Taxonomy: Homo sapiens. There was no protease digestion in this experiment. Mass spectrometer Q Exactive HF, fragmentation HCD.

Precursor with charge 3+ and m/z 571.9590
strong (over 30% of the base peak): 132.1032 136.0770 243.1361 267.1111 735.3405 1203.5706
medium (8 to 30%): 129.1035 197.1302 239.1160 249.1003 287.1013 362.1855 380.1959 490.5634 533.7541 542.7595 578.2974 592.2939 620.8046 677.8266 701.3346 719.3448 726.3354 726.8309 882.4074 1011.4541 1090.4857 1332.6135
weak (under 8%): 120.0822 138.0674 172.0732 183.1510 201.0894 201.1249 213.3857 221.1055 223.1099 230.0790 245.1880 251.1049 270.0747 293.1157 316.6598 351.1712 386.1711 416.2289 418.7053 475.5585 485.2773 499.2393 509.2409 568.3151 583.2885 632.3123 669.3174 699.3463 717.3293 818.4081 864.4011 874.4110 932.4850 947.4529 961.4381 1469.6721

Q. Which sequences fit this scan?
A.
  HEIESGRTSSVGNDIL [confident, 99%]

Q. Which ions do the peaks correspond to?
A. y(1) 132.1032 | internal GN 172.0732 | internal ND 230.0790 | a(2) 239.1160 | internal EI 243.1361 | y(2) 245.1880 | b(2)-H2O 249.1003 | b(2) 267.1111 | internal GND 287.1013 | b(3)-H2O 362.1855 | b(3) 380.1959 | internal VGND 386.1711 | b(9)(2+) 499.2393 | b(4) 509.2409 | b(10)-H2O(2+) 533.7541 | b(10)(2+) 542.7595 | b(11)-H2O(2+) 583.2885 | b(11)(2+) 592.2939 | b(12)(2+) 620.8046 | b(13)-NH3(2+) 669.3174 | b(13)(2+) 677.8266 | b(14)-H2O(2+) 726.3354 | b(14)-NH3(2+) 726.8309 | b(14)(2+) 735.3405 | b(14) 1469.6721
Likely co-fragmented peptide: KLNEM(+15.99)SYEL, charge 2, m/z 571.78; its peaks: b(4) 485.2773 | b(5) 632.3123 | b(6) 719.3448 | b(7) 882.4074 | b(8) 1011.4541